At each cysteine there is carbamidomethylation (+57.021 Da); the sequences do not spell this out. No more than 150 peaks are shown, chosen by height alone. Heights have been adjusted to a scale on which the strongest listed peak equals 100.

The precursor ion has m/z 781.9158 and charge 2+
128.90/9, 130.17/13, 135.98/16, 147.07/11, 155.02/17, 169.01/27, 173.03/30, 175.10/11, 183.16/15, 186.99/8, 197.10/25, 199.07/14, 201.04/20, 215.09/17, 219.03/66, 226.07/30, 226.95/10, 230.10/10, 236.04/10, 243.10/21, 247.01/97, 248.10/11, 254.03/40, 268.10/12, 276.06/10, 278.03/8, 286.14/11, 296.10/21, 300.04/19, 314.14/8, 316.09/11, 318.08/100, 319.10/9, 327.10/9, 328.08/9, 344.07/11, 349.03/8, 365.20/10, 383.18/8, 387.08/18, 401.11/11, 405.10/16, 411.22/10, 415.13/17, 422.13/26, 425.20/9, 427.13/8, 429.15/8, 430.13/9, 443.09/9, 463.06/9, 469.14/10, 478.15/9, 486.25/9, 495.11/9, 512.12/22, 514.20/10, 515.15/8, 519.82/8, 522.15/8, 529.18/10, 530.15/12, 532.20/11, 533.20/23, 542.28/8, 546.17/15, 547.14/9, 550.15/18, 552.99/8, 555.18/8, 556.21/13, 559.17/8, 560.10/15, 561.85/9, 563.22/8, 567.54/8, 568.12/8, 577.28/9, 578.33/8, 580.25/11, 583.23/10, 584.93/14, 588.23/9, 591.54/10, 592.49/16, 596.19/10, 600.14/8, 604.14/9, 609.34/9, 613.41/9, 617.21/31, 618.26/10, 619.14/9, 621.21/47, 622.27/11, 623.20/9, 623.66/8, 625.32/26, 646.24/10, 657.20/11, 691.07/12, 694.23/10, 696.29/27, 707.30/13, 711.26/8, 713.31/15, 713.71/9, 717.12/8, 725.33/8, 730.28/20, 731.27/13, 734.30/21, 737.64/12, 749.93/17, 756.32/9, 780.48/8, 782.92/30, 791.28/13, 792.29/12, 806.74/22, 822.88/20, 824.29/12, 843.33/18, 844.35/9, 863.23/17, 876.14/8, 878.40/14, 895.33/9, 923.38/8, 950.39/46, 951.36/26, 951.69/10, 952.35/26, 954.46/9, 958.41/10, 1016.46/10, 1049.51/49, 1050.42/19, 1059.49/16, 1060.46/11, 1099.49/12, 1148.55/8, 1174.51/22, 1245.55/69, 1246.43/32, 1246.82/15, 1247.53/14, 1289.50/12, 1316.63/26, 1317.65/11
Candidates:
1) M[Oxidation]VAPVVSEIAQQFK, probability 99%
Chemical formula: C70H115N17O21S
Theoretical neutral mass: 1561.8174 Da
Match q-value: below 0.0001
Peak labels: [(147.07, "y1"), (219.03, "a2"), (247.01, "b2"), (276.06, "y2-H2O"), (300.04, "b3-H2O"), (318.08, "b3"), (387.08, "a4"), (405.10, "y3-NH3"), (415.13, "b4"), (422.13, "y3"), (514.20, "b5"), (532.20, "y4-H2O"), (533.20, "y4-NH3"), (550.15, "y4"), (621.21, "y5"), (622.27, "y5 13C"), (623.66, "y11(2+)"), (734.30, "y6"), (950.39, "y8"), (951.36, "y8 13C"), (1049.51, "y9"), (1050.42, "y9 13C"), (1148.55, "y10"), (1245.55, "y11"), (1246.43, "y11 13C"), (1316.63, "y12"), (1317.65, "y12 13C")]

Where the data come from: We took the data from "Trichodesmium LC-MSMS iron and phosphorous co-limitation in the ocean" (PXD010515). The sample was obtained from Trichodesmium erythraeum IMS101. Conditions of this sample: strain: IMS101. Peptides were generated by digestion with trypsin. The spectra were recorded on Orbitrap Fusion. MS2 resolution: low (0.5 m/z tolerance).